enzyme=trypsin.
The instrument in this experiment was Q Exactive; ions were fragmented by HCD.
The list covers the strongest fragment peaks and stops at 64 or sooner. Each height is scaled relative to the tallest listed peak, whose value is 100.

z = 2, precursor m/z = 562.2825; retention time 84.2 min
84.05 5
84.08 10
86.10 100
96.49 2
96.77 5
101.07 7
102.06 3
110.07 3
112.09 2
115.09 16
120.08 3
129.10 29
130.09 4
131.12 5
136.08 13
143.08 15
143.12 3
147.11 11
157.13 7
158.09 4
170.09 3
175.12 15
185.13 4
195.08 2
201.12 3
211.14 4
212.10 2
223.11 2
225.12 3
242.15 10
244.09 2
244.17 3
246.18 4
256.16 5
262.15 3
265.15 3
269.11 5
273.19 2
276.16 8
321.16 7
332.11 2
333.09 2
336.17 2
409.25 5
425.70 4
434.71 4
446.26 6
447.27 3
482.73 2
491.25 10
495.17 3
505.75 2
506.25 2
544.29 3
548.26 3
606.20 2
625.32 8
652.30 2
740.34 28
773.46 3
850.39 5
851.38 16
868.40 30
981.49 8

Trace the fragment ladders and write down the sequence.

The uncharged mass of the precursor at m/z 562.2825 (2+) is 1122.550 Da.

The y-ion series, read from the C-terminus, with a start of 19.018 (water plus a proton):
y1 147.11: +128.09 = K
y2 246.18: +99.07 = V
y3 409.25: +163.07 = Y
y5 625.32: +216.07 = possibly D + T, or E + S (order not shown)
y6 740.34: +115.02 = D
y7 868.40: +128.06 = Q
y8 981.49: +113.09 = L/I
Whole peptide (MH+) minus the last y ion: 142.07 = possibly A + A

b-ion series, N-terminus onward, starting at 1.007 (a proton):
b2 143.08: +142.07 = possibly A + A
b3 256.16: +113.08 = L/I

Together the steps give <142.07>LQD<216.07>YVK, with each open stretch written as its mass. L is written for L/I.

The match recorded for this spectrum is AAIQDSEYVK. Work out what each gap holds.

142.07 = AA (calculated 142.074)
216.07 = SE (calculated 216.075)
Total: 1122.556 Da calculated, 1122.550 Da from the precursor.

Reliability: 99%
Ion assignments:
mz,ion
84.05,Imm-E-H2O
84.08,Imm-K-NH3
86.10,Imm-L/I
101.07,Imm-Q
102.06,Imm-E
115.09,a2
129.10,y1-H2O
130.09,y1-NH3
136.08,Imm-Y
143.08,b2
147.11,y1
157.13,int. AI-CO
185.13,int. AI
242.15,int. IQ
244.09,int. QD
246.18,y2
256.16,b3
332.11,int. DSE
409.25,y3
425.70,y7-H2O++
434.71,y7++
482.73,y8-NH3++
491.25,y8++
495.17,int. DSEY
625.32,y5
740.34,y6
850.39,y7-H2O
851.38,y7-NH3
868.40,y7
981.49,y8